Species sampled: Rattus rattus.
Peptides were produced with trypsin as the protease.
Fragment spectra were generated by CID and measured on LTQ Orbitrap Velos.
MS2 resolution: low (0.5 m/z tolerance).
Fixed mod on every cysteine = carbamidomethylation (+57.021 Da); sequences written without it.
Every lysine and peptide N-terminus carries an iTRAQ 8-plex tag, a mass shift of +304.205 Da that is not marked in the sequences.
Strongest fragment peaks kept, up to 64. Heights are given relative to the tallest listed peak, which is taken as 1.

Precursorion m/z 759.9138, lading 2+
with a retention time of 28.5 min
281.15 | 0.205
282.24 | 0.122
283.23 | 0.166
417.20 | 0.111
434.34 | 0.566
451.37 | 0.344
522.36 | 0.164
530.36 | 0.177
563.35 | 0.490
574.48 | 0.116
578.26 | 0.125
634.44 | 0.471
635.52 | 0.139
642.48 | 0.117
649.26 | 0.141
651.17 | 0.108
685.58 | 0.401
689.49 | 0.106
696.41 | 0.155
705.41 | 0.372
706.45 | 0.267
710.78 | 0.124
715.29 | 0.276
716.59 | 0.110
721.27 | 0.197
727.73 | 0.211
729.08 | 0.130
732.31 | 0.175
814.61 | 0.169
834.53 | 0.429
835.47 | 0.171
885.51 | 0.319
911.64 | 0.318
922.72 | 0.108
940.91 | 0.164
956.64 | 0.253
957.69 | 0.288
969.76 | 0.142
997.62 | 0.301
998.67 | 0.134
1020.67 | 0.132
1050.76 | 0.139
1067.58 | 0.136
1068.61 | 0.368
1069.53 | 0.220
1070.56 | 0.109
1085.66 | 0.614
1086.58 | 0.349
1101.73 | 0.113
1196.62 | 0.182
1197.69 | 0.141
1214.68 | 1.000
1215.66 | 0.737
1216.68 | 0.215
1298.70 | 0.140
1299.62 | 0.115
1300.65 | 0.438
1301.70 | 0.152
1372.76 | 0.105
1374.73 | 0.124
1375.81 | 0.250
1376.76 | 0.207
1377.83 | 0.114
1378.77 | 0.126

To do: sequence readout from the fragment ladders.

Neutral mass 1517.813 Da (precursor m/z 759.9138, 2+).

Series: y; read from: C-terminus; start: water plus a proton (19.018):
y1 451.37: +432.35 = K(+304.21)
y2 522.36: +70.99 = A
y3 685.58: +163.22 = Y
y4 814.61: +129.03 = E
y5 885.51: +70.90 = A
y6 956.64: +71.13 = A
y7 1085.66: +129.02 = E
How far from the last y ion to MH+? 433.16 = E with the terminal +304.21

b series, read from the N-terminus, beginning at a proton (1.007):
b1 434.34: +433.33 = E with the terminal +304.21
b2 563.35: +129.01 = E
b3 634.44: +71.09 = A
b4 705.41: +70.97 = A
b5 834.53: +129.12 = E
b6 997.62: +163.09 = Y
b7 1068.61: +70.99 = A
Delta (MH+ - H2O - last b): 432.20 = K(+304.21)

Record: peptide EEAAEYAK, matched; mass 1517.819 Da, calculated.

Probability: 99%
Annotated peaks: {"451.37": "y1", "522.36": "y2", "685.58": "y3", "814.61": "y4", "885.51": "y5", "956.64": "y6", "1085.66": "y7", "434.34": "b1", "563.35": "b2", "634.44": "b3", "705.41": "b4", "834.53": "b5", "997.62": "b6", "1068.61": "b7", "635.52": "b3 isotope", "835.47": "b5 isotope", "998.67": "b6 isotope", "1069.53": "b7 isotope", "1086.58": "y7 isotope"}